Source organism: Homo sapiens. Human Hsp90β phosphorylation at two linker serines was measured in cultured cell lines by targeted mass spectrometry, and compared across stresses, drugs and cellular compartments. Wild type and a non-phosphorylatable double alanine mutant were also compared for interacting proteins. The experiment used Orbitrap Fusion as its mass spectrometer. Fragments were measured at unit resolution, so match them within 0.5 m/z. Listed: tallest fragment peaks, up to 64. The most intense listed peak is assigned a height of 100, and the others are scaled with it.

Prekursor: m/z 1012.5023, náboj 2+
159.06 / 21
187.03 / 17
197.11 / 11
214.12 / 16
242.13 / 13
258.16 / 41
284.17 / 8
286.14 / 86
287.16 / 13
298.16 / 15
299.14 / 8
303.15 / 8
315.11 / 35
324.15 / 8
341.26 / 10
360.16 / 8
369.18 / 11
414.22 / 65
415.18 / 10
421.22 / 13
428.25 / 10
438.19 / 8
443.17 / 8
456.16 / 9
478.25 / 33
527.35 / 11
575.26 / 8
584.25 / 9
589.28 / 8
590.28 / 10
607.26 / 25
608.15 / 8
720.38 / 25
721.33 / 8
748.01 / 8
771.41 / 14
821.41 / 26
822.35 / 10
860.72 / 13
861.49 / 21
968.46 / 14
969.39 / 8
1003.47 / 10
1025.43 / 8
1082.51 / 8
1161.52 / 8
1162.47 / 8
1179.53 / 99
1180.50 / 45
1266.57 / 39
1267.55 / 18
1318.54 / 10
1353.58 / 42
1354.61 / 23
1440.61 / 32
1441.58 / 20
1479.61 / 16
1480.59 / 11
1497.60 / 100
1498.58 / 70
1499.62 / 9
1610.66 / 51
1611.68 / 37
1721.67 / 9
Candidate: VWQLGSSSPNFTLEGHEK[Label:13C(6)15N(2)] (confidence 0.99)
Modified residues: a heavy SILAC label on K18
Chemical formula: C84[13C]6H134N22[15N]2O29
Calculated mass: 2022.9891 Da
Error: +0.5 ppm
Bonds covered: 15 of 17
Source protein: Coatomer subunit beta' (COPB2, P35606)
Position in protein: 169-186
Neutral mass: 2022.990 Da
Residues whose order the peaks leave open: V1-W2, E17-K18
Ions assigned: 159.06 immonium W, 258.16 a2, 284.17 y2, 286.14 b2, 414.22 b3, 415.18 b3 isotope, 421.22 y3, 478.25 y4, 527.35 b4, 584.25 b5, 589.28 y5-H2O, 590.28 y5-NH3 or y10^2, 607.26 y5, 608.15 y5 isotope, 720.38 y6, 721.33 y6 isotope, 821.41 y7, 822.35 y7 isotope, 968.46 y8, 969.39 y8 isotope, 1003.47 prec-H2O^2, 1082.51 y9, 1161.52 y10-H2O, 1179.53 y10, 1180.50 y10 isotope, 1266.57 y11, 1267.55 y11 isotope, 1353.58 y12, 1354.61 y12 isotope, 1440.61 y13, 1441.58 y13 isotope, 1479.61 y14-H2O, 1497.60 y14, 1498.58 y14 isotope, 1610.66 y15, 1611.68 y15 isotope